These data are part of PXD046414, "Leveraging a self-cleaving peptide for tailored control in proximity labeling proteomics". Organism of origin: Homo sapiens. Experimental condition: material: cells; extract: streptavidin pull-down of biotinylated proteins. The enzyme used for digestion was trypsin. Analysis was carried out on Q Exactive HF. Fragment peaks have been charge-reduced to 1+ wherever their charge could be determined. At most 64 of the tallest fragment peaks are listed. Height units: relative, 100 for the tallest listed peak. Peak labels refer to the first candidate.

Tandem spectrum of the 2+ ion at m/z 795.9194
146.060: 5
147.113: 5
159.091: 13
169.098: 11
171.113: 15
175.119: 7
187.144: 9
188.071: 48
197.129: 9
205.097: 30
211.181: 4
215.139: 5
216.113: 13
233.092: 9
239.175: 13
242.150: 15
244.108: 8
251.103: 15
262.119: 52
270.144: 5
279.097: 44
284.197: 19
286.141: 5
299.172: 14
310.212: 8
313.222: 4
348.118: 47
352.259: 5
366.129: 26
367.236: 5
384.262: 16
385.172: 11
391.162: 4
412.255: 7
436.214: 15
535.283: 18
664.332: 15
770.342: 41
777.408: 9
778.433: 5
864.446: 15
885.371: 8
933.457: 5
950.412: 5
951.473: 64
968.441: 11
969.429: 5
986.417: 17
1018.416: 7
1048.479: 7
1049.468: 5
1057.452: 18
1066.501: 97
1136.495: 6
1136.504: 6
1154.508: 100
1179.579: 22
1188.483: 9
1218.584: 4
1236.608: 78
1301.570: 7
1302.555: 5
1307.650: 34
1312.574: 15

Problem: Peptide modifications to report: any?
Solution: No, there is none to report.

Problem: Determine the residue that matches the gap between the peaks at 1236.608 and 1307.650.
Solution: The two peaks differ by 71.042; this matches alanine (A), residue mass 71.037.

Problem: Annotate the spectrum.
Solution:
mz,ion
175.119,y1 +R
436.214,y4 +SSS
535.283,y5 +V
664.332,y6 +E
777.408,y7 +L
864.446,y8 +S
951.473,y9 +S
1066.501,y10 +D
1179.579,y11 +I
1236.608,y12 +G
1307.650,y13 +A
171.113,b2 +LG
284.197,b3 +L
412.255,b5 +AG
933.457,y9-H2O
1048.479,y10-H2O
1049.468,y10-NH3
1218.584,y12-H2O
384.262,a5
242.150,int. GLA
286.141,int. GID
299.172,int. GLAG

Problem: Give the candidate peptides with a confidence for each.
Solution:
- LGLAGIDSSLEVSSSR: 99%